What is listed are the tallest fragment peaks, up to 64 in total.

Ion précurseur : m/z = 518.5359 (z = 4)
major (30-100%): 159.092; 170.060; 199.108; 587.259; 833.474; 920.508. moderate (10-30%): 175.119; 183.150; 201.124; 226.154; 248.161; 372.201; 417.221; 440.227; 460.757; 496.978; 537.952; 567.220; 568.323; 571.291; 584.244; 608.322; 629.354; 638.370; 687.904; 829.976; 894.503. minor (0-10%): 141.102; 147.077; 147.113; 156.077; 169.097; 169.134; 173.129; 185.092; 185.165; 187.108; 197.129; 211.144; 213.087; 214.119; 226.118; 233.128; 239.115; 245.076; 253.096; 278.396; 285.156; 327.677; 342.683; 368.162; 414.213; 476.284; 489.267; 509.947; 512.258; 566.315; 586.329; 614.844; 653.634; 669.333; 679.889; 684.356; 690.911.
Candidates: {"WPENGIVNLKSPKTTSATK": "high"}
Modified residues: none
Monoisotopic mass: 2070.1110 Da
Precursor error: +1.7 ppm
Intensity explained: 35%
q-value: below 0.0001
Protein: Tissue alpha-L-fucosidase (Fuca1, Q99LJ1)
Location: 388-406
Organism: Mus musculus
Neutral mass: 2070.114 Da
Peak identities: 147.113 y1, 248.161 y2, 608.322 y6, 833.474 y8, 920.508 y9, 460.757 y9^2+, 638.370 y12^2+, 687.904 y13^2+, 829.976 y16^2+, 894.503 y17^2+, 584.244 b5, 489.267 y5-H2O, 567.220 b5-NH3, 285.156 int(NGI), 159.092 imm(W)

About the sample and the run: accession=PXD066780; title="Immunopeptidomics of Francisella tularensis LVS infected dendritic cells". Protease: none. MS instrument: Q Exactive.